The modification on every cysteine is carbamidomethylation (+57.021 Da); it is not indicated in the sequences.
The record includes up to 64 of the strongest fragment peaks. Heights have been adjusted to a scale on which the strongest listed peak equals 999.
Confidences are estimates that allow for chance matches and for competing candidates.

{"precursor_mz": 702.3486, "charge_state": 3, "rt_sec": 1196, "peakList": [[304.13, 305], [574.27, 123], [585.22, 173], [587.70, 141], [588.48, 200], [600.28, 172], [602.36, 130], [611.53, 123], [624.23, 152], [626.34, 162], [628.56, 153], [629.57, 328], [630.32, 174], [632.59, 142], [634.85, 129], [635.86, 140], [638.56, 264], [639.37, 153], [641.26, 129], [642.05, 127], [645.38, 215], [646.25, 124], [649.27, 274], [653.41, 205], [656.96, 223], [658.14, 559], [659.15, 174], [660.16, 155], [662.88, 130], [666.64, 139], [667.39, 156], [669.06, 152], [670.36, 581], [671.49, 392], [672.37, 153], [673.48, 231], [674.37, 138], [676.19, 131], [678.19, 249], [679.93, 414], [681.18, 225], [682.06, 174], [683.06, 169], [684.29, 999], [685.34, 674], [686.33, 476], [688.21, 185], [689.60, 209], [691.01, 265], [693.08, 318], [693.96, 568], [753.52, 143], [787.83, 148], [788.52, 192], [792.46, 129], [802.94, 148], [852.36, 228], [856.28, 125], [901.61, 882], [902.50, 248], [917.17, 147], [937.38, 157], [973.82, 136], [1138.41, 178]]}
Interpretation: AFHEDKKPSKLFEEDER (90%)
Molecular formula: C93H141N25O31 | Monoisotopic mass: 2104.0225 Da | Precursor error: +0.7 ppm | Explained intensity: 14% | Cleavages seen: 6 of 16 | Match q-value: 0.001 | Protein match: PALM2-AKAP2 fusion protein (Pakap, O54931) | Residues: 379-395 | Species: Mus musculus | Order not shown by the fragments: A1-D5, P8-K10, F12-D15, E16-R17
Fragment matches: 901.61 [b15++], 304.13 [y2], 689.60 [y11++], 600.28 [b5], 937.38 [y7], 753.52 [y12++], 641.26 [b11++], 856.28 [b7]

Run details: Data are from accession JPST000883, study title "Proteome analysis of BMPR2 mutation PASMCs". Sample origin: Mus musculus. Sample conditions: material: pulmonary artery smooth muscle cells; genotype: BMPR2 mutant, PERK conditional knockout; treatment: hypoxia. Peptides were generated by digestion with trypsin. Data were collected on Orbitrap Fusion ETD. Expect fragment mass errors of up to 0.5 m/z.